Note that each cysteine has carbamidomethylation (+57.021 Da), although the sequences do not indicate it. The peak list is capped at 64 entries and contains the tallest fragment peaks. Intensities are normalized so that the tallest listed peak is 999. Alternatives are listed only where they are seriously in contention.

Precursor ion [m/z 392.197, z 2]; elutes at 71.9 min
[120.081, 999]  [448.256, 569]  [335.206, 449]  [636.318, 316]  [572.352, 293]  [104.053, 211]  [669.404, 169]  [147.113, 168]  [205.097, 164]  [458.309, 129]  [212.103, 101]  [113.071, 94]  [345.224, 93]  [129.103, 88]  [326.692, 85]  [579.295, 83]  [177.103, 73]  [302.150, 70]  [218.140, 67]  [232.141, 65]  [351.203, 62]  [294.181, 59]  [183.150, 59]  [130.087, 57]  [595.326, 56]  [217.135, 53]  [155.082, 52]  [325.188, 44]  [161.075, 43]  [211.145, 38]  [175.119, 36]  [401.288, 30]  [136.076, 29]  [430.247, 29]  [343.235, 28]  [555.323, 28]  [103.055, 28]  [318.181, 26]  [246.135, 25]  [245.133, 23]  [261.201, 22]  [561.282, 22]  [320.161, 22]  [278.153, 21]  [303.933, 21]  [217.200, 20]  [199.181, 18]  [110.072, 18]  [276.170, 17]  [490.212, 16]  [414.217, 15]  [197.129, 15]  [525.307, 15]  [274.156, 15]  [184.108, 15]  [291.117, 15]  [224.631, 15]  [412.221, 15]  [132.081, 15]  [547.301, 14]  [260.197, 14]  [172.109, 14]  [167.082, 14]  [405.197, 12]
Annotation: immonium F = 120.081; y_4 = 448.256; y_6 = 636.318; immonium M = 104.053; y_1 = 147.113; b_2 = 205.097; y_1-H2O = 129.103; y_5 = 579.295; a_2 = 177.103; internal PGF = 302.150; y_3 = 351.203; y_2 = 294.181; y_1-NH3 = 130.087; internal PG = 155.082; y_4-H2O = 430.247; y_2-H2O = 276.170; b_5 = 490.212; y_4^2 = 224.631
Proposed sequence: FGMPGFK
Probability: 99%
Modified residues: none; Intensity explained: 55%; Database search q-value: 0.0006; Taxon: Mus musculus; Order not fixed by the main ion series: none

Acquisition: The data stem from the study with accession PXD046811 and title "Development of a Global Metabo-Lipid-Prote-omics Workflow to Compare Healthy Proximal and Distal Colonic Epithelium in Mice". Sample origin: Mus musculus. Cleavage enzyme: trypsin. Which instrument and fragmentation? Q Exactive HF-X and HCD.